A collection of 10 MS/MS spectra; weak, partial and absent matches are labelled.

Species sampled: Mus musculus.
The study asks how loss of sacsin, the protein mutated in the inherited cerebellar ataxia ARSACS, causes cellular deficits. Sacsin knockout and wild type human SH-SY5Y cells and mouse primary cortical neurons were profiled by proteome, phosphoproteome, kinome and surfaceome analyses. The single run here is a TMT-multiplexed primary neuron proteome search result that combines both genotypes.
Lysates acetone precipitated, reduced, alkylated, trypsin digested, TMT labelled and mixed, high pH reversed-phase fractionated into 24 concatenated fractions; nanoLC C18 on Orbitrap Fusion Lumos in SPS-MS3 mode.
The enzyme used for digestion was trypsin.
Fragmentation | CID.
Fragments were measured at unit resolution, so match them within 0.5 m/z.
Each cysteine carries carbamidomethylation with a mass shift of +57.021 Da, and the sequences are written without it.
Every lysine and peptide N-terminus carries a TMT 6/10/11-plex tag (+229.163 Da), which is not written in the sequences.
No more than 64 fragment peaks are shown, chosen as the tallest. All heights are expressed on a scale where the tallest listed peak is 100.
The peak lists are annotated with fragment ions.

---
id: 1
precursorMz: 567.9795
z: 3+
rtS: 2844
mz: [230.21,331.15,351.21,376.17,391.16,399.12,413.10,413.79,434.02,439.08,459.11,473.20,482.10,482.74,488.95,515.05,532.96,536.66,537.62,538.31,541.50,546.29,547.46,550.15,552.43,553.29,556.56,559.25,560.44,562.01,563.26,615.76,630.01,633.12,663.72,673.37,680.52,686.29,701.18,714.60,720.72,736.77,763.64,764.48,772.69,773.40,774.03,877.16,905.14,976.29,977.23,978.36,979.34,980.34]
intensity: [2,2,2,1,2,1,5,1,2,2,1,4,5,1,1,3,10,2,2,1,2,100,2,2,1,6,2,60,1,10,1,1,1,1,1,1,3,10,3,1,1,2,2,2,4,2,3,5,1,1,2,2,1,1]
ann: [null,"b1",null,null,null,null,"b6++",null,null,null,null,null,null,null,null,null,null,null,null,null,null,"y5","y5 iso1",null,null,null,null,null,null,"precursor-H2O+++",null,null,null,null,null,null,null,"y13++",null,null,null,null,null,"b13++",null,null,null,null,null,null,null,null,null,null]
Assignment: TPPSGRPFSGLNSR - 0.90
Error: +0.3 ppm; Matched intensity: 45%; Bonds covered: 4 of 13; Neutral mass: 1700.917 Da; Residues whose order the peaks leave open: P2-R6, P7-S9, G10-S13

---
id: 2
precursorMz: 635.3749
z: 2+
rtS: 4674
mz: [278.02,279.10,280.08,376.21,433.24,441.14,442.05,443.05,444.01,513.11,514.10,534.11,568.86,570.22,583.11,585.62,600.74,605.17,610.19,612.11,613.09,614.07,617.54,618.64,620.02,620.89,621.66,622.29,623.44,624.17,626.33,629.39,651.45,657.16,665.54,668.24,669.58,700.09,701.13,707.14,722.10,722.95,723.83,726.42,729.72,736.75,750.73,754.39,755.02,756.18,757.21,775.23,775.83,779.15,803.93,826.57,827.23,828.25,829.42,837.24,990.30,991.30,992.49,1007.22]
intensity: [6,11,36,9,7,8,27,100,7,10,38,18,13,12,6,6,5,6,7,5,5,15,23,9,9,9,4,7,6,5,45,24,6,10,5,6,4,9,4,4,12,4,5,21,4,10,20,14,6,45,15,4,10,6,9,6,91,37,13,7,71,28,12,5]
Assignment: unknown
Neutral mass: 1268.735 Da

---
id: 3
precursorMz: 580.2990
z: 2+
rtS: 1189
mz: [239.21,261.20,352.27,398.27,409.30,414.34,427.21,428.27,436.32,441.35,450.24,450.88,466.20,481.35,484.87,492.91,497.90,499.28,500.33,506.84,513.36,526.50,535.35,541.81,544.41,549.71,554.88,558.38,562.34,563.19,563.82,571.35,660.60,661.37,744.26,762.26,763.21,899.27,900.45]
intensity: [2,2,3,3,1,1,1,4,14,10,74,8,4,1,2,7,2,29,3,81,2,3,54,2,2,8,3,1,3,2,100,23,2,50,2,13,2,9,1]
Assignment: none found
Neutral mass: 1158.583 Da

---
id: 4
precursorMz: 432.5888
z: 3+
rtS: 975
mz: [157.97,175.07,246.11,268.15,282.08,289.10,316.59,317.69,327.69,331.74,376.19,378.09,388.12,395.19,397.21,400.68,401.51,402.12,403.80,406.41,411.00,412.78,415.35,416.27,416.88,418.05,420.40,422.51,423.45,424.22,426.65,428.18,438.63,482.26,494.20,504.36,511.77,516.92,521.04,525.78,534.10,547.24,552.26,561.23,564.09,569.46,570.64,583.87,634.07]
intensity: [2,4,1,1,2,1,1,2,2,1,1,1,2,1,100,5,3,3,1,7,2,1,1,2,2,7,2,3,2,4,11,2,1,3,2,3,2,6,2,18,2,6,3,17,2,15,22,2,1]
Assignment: no reliable match
Neutral mass: 1294.745 Da

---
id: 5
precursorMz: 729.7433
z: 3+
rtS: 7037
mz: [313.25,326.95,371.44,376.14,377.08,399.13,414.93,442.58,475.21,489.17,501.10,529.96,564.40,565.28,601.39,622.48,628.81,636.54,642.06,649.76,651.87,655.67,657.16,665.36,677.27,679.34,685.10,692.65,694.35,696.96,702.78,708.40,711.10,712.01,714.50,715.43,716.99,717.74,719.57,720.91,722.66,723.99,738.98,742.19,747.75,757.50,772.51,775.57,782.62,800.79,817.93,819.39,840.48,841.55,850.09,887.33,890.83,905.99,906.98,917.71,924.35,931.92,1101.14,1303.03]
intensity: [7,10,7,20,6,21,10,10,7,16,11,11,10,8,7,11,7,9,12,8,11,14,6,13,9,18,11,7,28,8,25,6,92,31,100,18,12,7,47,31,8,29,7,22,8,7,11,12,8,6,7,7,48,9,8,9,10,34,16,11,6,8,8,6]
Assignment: unassigned
Neutral mass: 2186.208 Da

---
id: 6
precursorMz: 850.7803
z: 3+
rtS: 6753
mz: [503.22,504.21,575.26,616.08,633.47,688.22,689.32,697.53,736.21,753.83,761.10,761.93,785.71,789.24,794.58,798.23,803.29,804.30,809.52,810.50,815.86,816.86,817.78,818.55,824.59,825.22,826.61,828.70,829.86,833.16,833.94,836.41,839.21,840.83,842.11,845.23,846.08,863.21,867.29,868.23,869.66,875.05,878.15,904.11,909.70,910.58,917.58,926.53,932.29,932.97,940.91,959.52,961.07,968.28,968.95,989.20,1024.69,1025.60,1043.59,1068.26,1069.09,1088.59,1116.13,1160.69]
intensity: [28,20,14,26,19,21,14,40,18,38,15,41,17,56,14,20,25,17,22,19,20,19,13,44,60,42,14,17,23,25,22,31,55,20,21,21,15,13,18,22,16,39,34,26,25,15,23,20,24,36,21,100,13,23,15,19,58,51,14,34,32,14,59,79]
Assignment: not identified
Neutral mass: 2549.319 Da

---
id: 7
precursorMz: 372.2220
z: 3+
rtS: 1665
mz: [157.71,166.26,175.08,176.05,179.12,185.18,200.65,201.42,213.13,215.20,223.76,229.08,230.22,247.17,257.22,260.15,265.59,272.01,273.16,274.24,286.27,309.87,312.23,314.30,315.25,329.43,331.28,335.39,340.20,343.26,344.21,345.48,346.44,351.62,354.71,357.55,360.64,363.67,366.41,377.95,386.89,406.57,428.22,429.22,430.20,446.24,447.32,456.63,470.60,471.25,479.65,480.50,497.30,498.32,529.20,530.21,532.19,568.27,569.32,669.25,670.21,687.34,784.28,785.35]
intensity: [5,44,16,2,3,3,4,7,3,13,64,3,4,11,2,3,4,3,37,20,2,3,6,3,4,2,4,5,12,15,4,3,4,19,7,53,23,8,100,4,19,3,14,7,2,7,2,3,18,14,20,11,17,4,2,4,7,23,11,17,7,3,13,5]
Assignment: unknown
Neutral mass: 1113.644 Da

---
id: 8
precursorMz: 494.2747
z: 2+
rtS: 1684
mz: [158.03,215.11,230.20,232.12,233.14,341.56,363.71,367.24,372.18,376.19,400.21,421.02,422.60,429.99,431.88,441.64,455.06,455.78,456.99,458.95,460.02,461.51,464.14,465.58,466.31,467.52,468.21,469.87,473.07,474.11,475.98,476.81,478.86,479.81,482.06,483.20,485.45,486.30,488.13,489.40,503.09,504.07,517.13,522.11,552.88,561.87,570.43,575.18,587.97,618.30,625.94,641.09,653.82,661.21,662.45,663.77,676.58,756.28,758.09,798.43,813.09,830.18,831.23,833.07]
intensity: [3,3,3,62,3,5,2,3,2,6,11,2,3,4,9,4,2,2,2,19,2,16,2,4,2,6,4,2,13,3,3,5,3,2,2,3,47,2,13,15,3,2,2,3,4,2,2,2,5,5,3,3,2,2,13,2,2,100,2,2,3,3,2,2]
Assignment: unknown
Neutral mass: 986.535 Da

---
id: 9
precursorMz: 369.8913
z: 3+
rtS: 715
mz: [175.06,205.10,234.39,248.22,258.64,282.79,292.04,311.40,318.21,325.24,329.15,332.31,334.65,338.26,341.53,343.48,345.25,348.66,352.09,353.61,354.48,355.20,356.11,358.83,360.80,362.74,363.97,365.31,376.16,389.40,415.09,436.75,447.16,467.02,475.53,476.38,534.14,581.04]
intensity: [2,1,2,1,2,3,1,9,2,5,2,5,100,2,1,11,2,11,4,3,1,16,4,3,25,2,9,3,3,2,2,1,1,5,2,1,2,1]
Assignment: no confident match
Neutral mass: 1106.652 Da

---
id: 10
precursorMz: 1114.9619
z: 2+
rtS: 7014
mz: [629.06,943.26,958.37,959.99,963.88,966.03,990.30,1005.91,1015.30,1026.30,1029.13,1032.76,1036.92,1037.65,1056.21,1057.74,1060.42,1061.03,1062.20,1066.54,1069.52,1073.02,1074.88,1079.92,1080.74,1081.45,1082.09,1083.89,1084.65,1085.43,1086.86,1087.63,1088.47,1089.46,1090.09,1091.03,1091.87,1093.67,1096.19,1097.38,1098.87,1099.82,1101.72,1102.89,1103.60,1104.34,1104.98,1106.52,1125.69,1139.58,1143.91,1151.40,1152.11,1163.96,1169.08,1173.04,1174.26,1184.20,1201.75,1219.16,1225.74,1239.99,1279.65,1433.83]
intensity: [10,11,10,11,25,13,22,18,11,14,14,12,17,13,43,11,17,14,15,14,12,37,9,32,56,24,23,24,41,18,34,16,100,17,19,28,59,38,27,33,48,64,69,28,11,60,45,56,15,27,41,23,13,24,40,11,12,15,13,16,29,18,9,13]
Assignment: no reliable match
Neutral mass: 2227.909 Da